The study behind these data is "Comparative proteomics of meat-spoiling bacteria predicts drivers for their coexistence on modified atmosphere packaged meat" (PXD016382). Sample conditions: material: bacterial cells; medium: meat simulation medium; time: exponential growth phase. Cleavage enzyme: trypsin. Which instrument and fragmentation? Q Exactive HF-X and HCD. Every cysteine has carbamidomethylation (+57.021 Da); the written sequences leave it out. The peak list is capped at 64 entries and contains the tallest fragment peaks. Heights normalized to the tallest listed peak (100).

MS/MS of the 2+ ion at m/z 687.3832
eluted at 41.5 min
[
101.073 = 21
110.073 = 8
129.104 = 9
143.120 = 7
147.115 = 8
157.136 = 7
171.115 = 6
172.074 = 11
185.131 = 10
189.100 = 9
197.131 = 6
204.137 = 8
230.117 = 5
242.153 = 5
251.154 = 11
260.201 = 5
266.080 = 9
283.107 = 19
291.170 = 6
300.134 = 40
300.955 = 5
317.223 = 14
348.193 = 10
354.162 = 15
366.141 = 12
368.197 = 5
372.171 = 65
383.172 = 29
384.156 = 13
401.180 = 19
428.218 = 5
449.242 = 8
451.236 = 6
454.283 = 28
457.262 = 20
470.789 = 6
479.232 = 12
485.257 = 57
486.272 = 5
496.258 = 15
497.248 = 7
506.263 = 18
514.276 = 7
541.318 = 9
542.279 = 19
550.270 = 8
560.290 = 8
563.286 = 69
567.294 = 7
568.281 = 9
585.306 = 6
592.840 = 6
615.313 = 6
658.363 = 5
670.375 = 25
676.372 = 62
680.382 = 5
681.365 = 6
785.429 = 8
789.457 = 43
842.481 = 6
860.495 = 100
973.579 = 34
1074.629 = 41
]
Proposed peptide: NGQTIAIIGGTGSGK
Assignment confidence: high, 99%
Alternatives: none close
Theoretical neutral mass: 1372.7310 Da; Mass error: +15.1 ppm; Matched intensity: 62%; Bonds covered: 13 of 14; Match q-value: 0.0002; Organism: Carnobacterium maltaromaticum
Explained peaks:
147.115: y1
204.137: y2
291.170: y3
348.193: y4
449.242: y5
506.263: y6
563.286: y7
676.372: y8
789.457: y9
860.495: y10
973.579: y11
1074.629: y12
172.074: b2
300.134: b3
401.180: b4
585.306: b6
129.104: y1-H2O
658.363: y8-H2O
842.481: y10-H2O
592.840: y13-H2O++
283.107: b3-NH3
383.172: b4-H2O
384.156: b4-NH3
496.258: b5-H2O
567.294: b6-H2O
568.281: b6-NH3
680.382: b7-H2O
681.365: b7-NH3
143.120: int. IG-CO
157.136: int. IA-CO
171.115: int. IG
185.131: int. IA
230.117: int. QT
101.073: immonium Q